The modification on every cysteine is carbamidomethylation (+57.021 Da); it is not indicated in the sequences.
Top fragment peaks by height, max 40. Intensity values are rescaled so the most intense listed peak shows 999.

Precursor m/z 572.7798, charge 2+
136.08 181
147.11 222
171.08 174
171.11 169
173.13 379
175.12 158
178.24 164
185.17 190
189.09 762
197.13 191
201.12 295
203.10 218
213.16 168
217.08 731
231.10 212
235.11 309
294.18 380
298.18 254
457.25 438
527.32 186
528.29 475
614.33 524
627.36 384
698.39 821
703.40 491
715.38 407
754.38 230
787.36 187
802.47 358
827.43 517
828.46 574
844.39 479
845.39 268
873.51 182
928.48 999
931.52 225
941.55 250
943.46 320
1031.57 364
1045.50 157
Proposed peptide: SETEAVAYFK
Conf.: firm
Molecular formula: C52H77N11O18
Matched intensity: 49%
Bonds covered: 8 of 9
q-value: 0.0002
Protein: NADPH--cytochrome P450 reductase (emb-8, Q09590)
Protein positions: 639-648
Species: Caenorhabditis elegans
Neutral mass: 1143.545 Da
Order not fixed by the main ion series: S1-E2
Identified fragments: {"147.11": "y1", "294.18": "y2", "457.25": "y3", "528.29": "y4", "627.36": "y5", "698.39": "y6", "827.43": "y7", "928.48": "y8", "217.08": "b2", "189.09": "a2", "171.11": "int. AV", "203.10": "int. ET-CO", "231.10": "int. ET", "235.11": "int. AY", "136.08": "immonium Y"}

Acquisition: Organism of origin: Caenorhabditis elegans. Sample conditions: material: whole body; genotype: wild type; treatment: Pseudomonas lurida MYb11; time: 12 h post L4 (young adult); medium: peptone-free medium plates. Digestion: trypsin. How were the spectra acquired? On Orbitrap Fusion Lumos, using HCD.